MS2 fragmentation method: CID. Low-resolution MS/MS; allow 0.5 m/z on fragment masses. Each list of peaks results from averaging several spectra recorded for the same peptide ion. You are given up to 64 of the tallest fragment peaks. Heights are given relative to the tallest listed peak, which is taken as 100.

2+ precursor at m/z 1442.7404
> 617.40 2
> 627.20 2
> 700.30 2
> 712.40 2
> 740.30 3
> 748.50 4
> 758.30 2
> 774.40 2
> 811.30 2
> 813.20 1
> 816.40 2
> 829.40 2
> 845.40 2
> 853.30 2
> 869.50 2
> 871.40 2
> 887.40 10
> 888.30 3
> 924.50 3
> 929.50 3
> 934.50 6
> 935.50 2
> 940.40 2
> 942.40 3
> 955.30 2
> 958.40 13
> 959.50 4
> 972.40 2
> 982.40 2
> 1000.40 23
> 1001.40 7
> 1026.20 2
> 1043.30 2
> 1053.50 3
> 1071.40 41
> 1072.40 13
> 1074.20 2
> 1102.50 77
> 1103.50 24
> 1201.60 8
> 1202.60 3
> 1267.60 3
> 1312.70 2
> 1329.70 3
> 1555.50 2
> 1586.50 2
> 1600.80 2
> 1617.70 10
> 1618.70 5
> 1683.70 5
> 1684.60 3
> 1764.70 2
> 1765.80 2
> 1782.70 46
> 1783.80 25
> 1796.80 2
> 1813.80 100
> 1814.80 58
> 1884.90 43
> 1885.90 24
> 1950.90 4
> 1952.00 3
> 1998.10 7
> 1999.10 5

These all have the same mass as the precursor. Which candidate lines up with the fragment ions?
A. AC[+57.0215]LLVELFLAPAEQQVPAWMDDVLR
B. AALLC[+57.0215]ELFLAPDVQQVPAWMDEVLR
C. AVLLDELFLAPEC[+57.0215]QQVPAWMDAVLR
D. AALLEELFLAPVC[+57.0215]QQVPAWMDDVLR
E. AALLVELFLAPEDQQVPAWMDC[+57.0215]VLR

Answer: D
Looking at matched b and y ions, we get 13 for A, 2 for B, 1 for C, 20 for D and 3 for E.

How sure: 99%
Peak assignments: 617.40 y5, 740.30 b7, 748.50 y6, 887.40 b8, 888.30 b8 M+1, 934.50 y7, 935.50 y7 M+1, 1000.40 b9, 1001.40 b9 M+1, 1053.50 b10-H2O, 1071.40 b10, 1072.40 b10 M+1, 1102.50 y9, 1103.50 y9 M+1, 1201.60 y10, 1202.60 y10 M+1, 1267.60 b12, 1329.70 y11, 1617.70 y13, 1618.70 y13 M+1, 1683.70 b15, 1684.60 b15 M+1, 1782.70 b16, 1783.80 b16 M+1, 1796.80 y15-NH3, 1813.80 y15, 1814.80 y15 M+1, 1884.90 y16, 1885.90 y16 M+1, 1950.90 b18, 1952.00 b18 M+1, 1998.10 y17, 1999.10 y17 M+1